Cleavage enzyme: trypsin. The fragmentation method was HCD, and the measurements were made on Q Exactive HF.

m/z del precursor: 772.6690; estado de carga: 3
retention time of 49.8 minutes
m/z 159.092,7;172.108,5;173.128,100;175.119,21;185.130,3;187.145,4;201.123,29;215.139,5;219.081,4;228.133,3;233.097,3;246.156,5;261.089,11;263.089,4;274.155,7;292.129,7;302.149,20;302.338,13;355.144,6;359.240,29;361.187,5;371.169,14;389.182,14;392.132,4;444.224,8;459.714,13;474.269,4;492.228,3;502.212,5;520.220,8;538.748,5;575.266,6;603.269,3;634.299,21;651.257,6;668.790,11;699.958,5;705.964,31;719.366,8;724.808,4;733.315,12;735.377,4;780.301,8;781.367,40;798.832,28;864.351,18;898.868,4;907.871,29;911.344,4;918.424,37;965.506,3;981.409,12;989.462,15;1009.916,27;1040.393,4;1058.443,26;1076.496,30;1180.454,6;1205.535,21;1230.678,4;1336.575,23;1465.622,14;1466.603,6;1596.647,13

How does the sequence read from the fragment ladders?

For precursor m/z 772.6690 and charge 3+: neutral mass 2314.985 Da.

y ions in order from the C-terminus, measured from water plus a proton (19.018):
y1 175.119: +156.101 = R
y2 246.156: +71.037 = A
y3 359.240: +113.084 = L/I
y4 474.269: +115.029 = D
y5 634.299: +160.030 = C(+57.02)
y6 781.367: +147.068 = F
y7 918.424: +137.057 = H
y8 989.462: +71.038 = A
y9 1076.496: +87.034 = S
y10 1205.535: +129.039 = E
y11 1336.575: +131.040 = M
y12 1465.622: +129.047 = E
y13 1596.647: +131.025 = M
Final y -> MH+: 719.35 = an unread stretch

The steps fix [719.35]MEMESAHFC(+57.02)DLAR, where a mass stands for residues that they leave open. Read L as L or I.

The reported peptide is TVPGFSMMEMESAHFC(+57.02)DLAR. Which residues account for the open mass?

719.35 Da is TVPGFSM, whose residues add up to 719.331.
Total: 2314.984 Da calculated, 2314.985 Da from the precursor.

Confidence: 99%
Assignments:
m/z 173.128: a(2)
m/z 175.119: y(1)
m/z 185.130: int. LA
m/z 201.123: b(2)
m/z 219.081: int. SM
m/z 233.097: int. ME-CO
m/z 246.156: y(2)
m/z 261.089: int. ME
m/z 263.089: int. MM
m/z 292.129: int. GFS
m/z 302.149: int. PGF
m/z 359.240: y(3)
m/z 389.182: int. PGFS
m/z 392.132: int. MME
m/z 459.714: y(7)(2+)
m/z 474.269: y(4)
m/z 520.220: int. PGFSM
m/z 538.748: y(9)(2+)
m/z 603.269: y(10)(2+)
m/z 634.299: y(5)
m/z 668.790: y(11)(2+)
m/z 705.964: y(18)(3+)
m/z 724.808: y(12)-NH3(2+)
m/z 733.315: y(12)(2+)
m/z 781.367: y(6)
m/z 798.832: y(13)(2+)
m/z 864.351: y(14)(2+)
m/z 898.868: y(15)-H2O(2+)
m/z 907.871: y(15)(2+)
m/z 918.424: y(7)
m/z 981.409: y(16)(2+)
m/z 989.462: y(8)
m/z 1009.916: y(17)(2+)
m/z 1058.443: y(18)(2+)
m/z 1076.496: y(9)
m/z 1205.535: y(10)
m/z 1336.575: y(11)
m/z 1465.622: y(12)
m/z 1596.647: y(13)